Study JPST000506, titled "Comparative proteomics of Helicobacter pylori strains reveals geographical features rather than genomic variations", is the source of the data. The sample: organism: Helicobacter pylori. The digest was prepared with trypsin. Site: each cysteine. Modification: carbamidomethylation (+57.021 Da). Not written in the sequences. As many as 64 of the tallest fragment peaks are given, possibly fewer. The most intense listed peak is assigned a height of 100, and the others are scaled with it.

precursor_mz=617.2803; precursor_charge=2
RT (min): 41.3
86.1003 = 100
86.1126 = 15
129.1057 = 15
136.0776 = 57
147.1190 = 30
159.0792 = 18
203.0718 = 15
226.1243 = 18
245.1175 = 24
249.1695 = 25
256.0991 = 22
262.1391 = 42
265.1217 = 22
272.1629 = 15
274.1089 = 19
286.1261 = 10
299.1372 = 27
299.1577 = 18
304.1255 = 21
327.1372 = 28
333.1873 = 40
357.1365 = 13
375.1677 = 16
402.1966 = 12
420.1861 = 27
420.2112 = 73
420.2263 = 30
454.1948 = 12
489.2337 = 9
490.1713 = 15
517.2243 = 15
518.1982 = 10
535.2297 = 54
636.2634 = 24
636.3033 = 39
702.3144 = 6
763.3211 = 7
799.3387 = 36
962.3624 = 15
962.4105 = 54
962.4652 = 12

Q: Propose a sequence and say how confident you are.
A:
1. TGIYYTN(deam)SADK (confidence 0.98)

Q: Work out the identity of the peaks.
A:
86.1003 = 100 [?]
86.1126 = 15 [?]
129.1057 = 15 [?]
136.0776 = 57 [Imm-Y]
147.1190 = 30 [?]
159.0792 = 18 [b_2]
203.0718 = 15 [?]
226.1243 = 18 [?]
245.1175 = 24 [y_2-NH3]
249.1695 = 25 [?]
256.0991 = 22 [?]
262.1391 = 42 [y_2]
265.1217 = 22 [?]
272.1629 = 15 [b_3]
274.1089 = 19 [?]
286.1261 = 10 [?]
299.1372 = 27 [?]
299.1577 = 18 [?]
304.1255 = 21 [?]
327.1372 = 28 [?]
333.1873 = 40 [?]
357.1365 = 13 [?]
375.1677 = 16 [?]
402.1966 = 12 [y_4-H2O]
420.1861 = 27 [?]
420.2112 = 73 [y_4]
420.2263 = 30 [?]
454.1948 = 12 [?]
489.2337 = 9 [?]
490.1713 = 15 [?]
517.2243 = 15 [y_5-H2O]
518.1982 = 10 [?]
535.2297 = 54 [y_5]
636.2634 = 24 [?]
636.3033 = 39 [?]
702.3144 = 6 [?]
763.3211 = 7 [?]
799.3387 = 36 [y_7]
962.3624 = 15 [?]
962.4105 = 54 [y_8]
962.4652 = 12 [?]

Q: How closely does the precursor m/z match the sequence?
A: The error is -8.1 ppm relative to the theoretical m/z of 617.2853.

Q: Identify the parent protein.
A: Peptide methionine sulfoxide reductase MsrA (msrAB, A0AAD1DDV9, Helicobacter pylori), residues 108 to 118 (other genes whose proteins hold it: 2).

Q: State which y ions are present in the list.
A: y2, y4, y5, y7 and y8.